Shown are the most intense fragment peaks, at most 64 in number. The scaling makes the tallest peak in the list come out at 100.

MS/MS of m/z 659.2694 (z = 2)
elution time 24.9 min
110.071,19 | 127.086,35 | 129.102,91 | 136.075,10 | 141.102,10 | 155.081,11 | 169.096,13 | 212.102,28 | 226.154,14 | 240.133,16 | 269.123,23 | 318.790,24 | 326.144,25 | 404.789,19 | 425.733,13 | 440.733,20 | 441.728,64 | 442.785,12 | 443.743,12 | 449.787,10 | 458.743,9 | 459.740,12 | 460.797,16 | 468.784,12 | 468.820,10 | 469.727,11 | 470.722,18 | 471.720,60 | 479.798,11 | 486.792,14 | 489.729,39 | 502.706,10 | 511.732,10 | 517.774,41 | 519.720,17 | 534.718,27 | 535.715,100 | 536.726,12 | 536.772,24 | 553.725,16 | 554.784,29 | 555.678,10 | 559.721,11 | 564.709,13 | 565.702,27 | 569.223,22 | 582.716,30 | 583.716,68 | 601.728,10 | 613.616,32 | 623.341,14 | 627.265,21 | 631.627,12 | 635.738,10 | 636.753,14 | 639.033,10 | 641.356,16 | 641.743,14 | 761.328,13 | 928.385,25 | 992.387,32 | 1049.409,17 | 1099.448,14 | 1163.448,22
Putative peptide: GPGGGPGGSHM(ox)GGNY
P(correct): 90%
Modified residues: oxidation on M11
Formula: C53H76N18O20S
Precursor error: +2.9 ppm
Explained intensity: 22%
Backbone bonds with an ion: 5 of 14
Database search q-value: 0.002
Residues whose order the peaks leave open: G1-P2, P6-H10, M11-Y15
Peaks accounted for:
- 110.071: Imm-H
- 127.086: a2
- 136.075: Imm-Y
- 155.081: b2
- 212.102: b3
- 269.123: b4
- 326.144: b5
- 502.706: b13-H2O++
- 559.721: b14-H2O++
- 627.265: parent-CH4SO++
- 761.328: b10
- 928.385: y10-CH4SO
- 992.387: y10
- 1049.409: y11
- 1099.448: y13-CH4SO
- 1163.448: y13

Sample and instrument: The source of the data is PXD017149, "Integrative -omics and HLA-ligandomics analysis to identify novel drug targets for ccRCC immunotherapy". The sample was taken from Homo sapiens. Conditions of this sample: material: tumor tissue; clinical group: clear cell renal cell carcinoma; extract: HLA class II peptides (Tü39 and L243 immunoprecipitation). Proteolytic digestion was not part of the sample preparation. Instrument: LTQ Orbitrap (fragmentation by HCD).